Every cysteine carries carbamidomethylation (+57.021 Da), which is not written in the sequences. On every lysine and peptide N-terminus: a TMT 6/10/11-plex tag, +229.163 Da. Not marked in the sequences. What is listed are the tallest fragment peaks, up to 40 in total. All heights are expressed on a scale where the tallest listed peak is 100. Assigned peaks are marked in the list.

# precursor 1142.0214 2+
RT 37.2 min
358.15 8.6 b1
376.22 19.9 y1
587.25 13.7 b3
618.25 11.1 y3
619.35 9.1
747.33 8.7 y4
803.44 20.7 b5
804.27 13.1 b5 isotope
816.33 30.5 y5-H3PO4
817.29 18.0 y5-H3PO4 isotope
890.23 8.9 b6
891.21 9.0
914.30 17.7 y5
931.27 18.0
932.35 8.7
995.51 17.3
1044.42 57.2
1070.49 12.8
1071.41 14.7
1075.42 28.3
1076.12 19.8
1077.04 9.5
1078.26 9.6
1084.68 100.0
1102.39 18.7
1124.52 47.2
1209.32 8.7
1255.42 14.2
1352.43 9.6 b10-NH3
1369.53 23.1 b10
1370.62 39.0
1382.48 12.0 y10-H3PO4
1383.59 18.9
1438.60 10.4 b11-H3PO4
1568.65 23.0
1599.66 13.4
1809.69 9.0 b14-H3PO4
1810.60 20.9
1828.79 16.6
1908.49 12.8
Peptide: QTQSESSNYDS(+79.97)ELEK (firm)
Chemical formula: C86[13C]8H150N21[15N]2O40P; Theoretical neutral mass: 2282.0357 Da; Precursor mass error: -3.3 ppm; Matched intensity: 30%; Bond coverage: 8 of 14; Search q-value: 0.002; Protein match: Transcriptional regulator ATRX (ATRX, P46100); Location: 809-823; Residues whose order the peaks leave open: T2-Q3, S4-E5, S7-D10, L13-E14

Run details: Source species: Homo sapiens. Recorded for this sample: strain: HEK293T; material: cells; extract: phosphopeptide enrichment (Fe-NTA); fraction: 2. Digested with trypsin. MS instrument: Orbitrap Fusion Lumos | fragmentation: CID. Fragment m/z values are accurate only to about 0.5.